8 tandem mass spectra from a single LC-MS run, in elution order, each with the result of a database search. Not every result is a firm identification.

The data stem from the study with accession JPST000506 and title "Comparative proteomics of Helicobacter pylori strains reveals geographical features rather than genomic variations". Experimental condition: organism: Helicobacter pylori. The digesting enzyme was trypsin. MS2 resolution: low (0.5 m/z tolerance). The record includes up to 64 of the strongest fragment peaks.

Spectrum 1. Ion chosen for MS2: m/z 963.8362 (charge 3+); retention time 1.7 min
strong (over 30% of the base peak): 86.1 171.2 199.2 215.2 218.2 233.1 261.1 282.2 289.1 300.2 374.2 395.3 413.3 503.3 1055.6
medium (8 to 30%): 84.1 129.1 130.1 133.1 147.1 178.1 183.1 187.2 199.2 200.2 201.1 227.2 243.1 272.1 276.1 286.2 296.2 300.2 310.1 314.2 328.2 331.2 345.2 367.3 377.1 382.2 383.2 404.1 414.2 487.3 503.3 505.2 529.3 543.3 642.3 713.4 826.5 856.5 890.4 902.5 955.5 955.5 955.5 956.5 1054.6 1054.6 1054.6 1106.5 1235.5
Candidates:
- VVTLIGKDEVPYLILETDC(cam)QVGDIAK with an M+1 precursor (85%)
PTMs: carbamidomethylation on C19 | Precursor neutral mass: 2888.487 Da (M+1 peak)
Identified fragments: Imm-L/I (86.1) | y1-18 (129.1) | y1 (147.1) | a2 (171.2) | b2 (199.2) | y2 (218.2) | a3 (272.1) | b3-18 (282.2) | b3 (300.2) | y3-17 (314.2) | y3 (331.2) | b4-18 (395.3) | b4 (413.3) | b4 13C (414.2) | y5 (503.3) | y7-17 (713.4) | b8 (826.5) | y8 (890.4) | b9 (955.5) | b10 (1054.6) | y10 (1106.5) | y11 (1235.5)

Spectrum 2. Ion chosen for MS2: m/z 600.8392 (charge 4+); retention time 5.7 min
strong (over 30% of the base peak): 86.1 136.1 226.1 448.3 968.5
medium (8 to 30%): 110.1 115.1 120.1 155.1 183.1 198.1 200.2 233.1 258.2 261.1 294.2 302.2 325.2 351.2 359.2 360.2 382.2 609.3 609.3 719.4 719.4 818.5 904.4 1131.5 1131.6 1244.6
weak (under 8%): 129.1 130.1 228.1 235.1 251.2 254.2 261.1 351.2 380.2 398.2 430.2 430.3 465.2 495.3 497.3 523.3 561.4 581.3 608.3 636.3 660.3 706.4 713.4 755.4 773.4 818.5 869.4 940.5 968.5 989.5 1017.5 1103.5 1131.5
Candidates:
- NGVLAEVVESSDLVQSAIDLIVK with an M+2 precursor (55%)
Precursor neutral mass: 2399.328 Da (M+2 peak)
Identified fragments: Imm-L/I (86.1) | y1-18 (129.1) | b3^2 (136.1) | b2-17 (155.1) | b3-17 (254.2) | y5^2 (294.2) | y6^2 (351.2) | y3 (359.2) | y9-18 (968.5)

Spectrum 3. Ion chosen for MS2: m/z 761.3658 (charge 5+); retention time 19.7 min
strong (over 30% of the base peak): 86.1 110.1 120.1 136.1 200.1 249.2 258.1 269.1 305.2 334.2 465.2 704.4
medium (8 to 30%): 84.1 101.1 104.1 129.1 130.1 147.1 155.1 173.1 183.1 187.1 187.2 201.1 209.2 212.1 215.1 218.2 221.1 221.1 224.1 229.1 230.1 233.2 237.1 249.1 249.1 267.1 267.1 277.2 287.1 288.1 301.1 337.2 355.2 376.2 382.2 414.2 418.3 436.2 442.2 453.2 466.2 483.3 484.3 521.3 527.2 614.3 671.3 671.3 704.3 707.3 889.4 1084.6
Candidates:
- QASITMGPSGN(deam)GGAAGAFLDAALAQHVFNSANAGNDLSAK (40%)
- QASITMGPSGNGGAAGAFLDAALAQHVFNSANAGNDLSAK with an M+1 precursor (35%)
- QASITMGPSGNGGAAGAFLDAALAQHVFN(deam)SANAGNDLSAK (5%)
- QASITMGPSGNGGAAGAFLDAALAQ(deam)HVFNSANAGNDLSAK (5%)
Precursor neutral mass: 3801.793 Da
Identified fragments for the leading candidate: Imm-L/I (86.1) | a1 (101.1) | Imm-M (104.1) | Imm-H (110.1) | Imm-F (120.1) | y1-18 (129.1) | y1 (147.1) | b2-17 (183.1) | b2 (200.1) | y2 (218.2) | y5^2 (267.1) | b3-18 (269.1) | b3 (287.1) | y3 (305.2) | b4-18 (382.2) | y4 (418.3) | b5-18 (483.3) | b5-17 (484.3) | b6-18 (614.3) | b7-18 (671.3) | y7 (704.4) | y9 (889.4) | b12-18 (1084.6)

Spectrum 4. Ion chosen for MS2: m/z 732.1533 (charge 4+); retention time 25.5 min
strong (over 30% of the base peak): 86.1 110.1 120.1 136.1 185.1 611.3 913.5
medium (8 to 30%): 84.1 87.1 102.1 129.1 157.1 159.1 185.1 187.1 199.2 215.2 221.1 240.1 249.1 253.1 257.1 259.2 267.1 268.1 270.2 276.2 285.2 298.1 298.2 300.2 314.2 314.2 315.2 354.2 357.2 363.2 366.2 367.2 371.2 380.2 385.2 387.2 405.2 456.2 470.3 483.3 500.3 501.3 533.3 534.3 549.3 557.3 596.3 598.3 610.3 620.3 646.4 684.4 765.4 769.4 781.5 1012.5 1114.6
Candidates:
- TLVATLAVALNAMKGESVYVVTVNDYLA (60%)
Precursor neutral mass: 2924.584 Da
Identified fragments: Imm-L/I (86.1) | Imm-Y (136.1) | y2-18 (185.1) | a2 (187.1) | b2 (215.2) | b3 (314.2) | y3 (366.2) | b4-18 (367.2) | b4 (385.2) | b8 (769.4)

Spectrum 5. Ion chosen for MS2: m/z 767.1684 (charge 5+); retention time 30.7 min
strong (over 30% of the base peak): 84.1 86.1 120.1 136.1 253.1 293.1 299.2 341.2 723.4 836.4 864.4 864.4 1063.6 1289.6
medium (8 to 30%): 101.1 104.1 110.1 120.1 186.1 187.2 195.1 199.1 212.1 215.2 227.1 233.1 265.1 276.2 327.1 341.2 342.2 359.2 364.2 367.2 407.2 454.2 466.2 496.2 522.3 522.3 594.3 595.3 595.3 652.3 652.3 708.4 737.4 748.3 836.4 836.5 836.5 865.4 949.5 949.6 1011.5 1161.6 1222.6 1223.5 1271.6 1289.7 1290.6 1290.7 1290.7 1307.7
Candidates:
- IGVHDNEVFQTLYYEAMMTGQNPENLIEQYRK with an M+1 precursor (55%)
- IGVHDNEVFQTLYYEAMMTGQN(deam)PENLIEQYRK (15%)
- IGVHDNEVFQTLYYEAMMTGQ(deam)NPENLIEQYRK (5%)
Precursor neutral mass: 3830.806 Da (M+1 peak)
Identified fragments for the leading candidate: Imm-L/I (86.1) | Imm-M (104.1) | Imm-H (110.1) | Imm-F (120.1) | Imm-Y (136.1) | b4 (407.2) | y3 (466.2) | b5 (522.3) | y4 (594.3) | y5 (723.4) | a7 (737.4) | b7-17 (748.3) | y6 (836.4) | b8 (864.4) | y7 (949.6) | b9 (1011.5) | y8 (1063.6) | b11-18 (1222.6) | b22^2 or y10-18 (1271.6) | y10 (1289.6)

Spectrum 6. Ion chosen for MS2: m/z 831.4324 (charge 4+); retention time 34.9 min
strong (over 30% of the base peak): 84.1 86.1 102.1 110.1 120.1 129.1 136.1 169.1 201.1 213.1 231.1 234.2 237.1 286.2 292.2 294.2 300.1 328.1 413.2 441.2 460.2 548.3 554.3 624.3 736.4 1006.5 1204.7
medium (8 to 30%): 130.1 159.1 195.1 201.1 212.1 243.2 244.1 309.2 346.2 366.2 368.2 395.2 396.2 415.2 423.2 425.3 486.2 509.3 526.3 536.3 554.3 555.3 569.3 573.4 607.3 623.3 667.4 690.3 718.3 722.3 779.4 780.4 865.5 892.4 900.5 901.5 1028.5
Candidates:
- LGVEAEVHGIIGATENMIGPAAYKPDDILISK with an M+1 precursor (30%)
- LGVEAEVHGIIGATEN(deam)MIGPAAYKPDDILISK (20%)
Precursor neutral mass: 3321.700 Da (M+1 peak)
Identified fragments for the leading candidate: Imm-L/I (86.1) | Imm-H (110.1) | y1-18 (129.1) | Imm-Y (136.1) | y2 (234.2) | y4 (460.2) | y5 (573.4) | b13^2 (624.3) | y12^2 (667.4) | b9 (892.4) | y8 (900.5) | y9 (1028.5)

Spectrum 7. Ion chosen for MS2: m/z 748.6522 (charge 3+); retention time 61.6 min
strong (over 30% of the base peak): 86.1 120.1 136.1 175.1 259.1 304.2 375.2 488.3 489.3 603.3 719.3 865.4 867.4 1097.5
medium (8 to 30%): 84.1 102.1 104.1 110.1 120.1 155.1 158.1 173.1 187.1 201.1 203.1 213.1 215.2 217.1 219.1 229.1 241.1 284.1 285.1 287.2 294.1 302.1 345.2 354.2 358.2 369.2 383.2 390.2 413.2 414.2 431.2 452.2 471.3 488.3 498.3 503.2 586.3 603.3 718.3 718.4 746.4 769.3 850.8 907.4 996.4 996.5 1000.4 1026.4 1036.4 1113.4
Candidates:
- ATEEIYEGFADMFDDLAER, carrying a sodium ion in place of a proton (+21.982 Da) at an undetermined site (90%)
Organism: Helicobacter pylori | Precursor neutral mass: 2242.935 Da
Identified fragments: Imm-L/I (86.1) | Imm-M (104.1) | Imm-F (120.1) | Imm-Y (136.1) | b2-18 (155.1) | y1-17 (158.1) | b2 (173.1) | y1 (175.1) | b3-18 (284.1) | y2-17 (287.2) | b3 (302.1) | y2 (304.2) | y3-17 (358.2) | y3 (375.2) | b4-18 (413.2) | b4 (431.2) | y4-17 (471.3) | y4 (488.3) | y5-17 (586.3) | y5 (603.3) | y6 (718.3) | y13^2 (769.3) | y14^2 (850.8) | y7 (865.4) | y15^2 (907.4) | y8 (996.4) | b18-18^2 (1026.4) | y17^2 (1036.4)

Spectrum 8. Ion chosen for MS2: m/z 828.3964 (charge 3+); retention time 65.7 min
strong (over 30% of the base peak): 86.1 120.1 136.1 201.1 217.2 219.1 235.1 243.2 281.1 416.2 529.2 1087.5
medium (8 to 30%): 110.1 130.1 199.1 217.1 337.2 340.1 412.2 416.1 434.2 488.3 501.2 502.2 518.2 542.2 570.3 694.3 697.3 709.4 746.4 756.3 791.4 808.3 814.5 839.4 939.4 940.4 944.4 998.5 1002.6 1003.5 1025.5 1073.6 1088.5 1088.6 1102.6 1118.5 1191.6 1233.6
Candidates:
- YDHIPENAFYMVGSIQ(deam)EVLEK (95%)
PTMs: deamidation on Q16 | Error: -2.1 ppm | Organism: Helicobacter pylori | Precursor neutral mass: 2482.167 Da
Identified fragments: Imm-L/I (86.1) | Imm-H (110.1) | Imm-F (120.1) | y1-17 (130.1) | Imm-Y (136.1) | b3 (416.2) | y4 (488.3) | a4 (501.2) | y9^2 (502.2) | b4 (529.2) | y6 (746.4) | y14^2 (808.3) | b17^2 (998.5) | b9 (1087.5) | b9 13C (1088.5) | y10 (1102.6) | y11 (1233.6)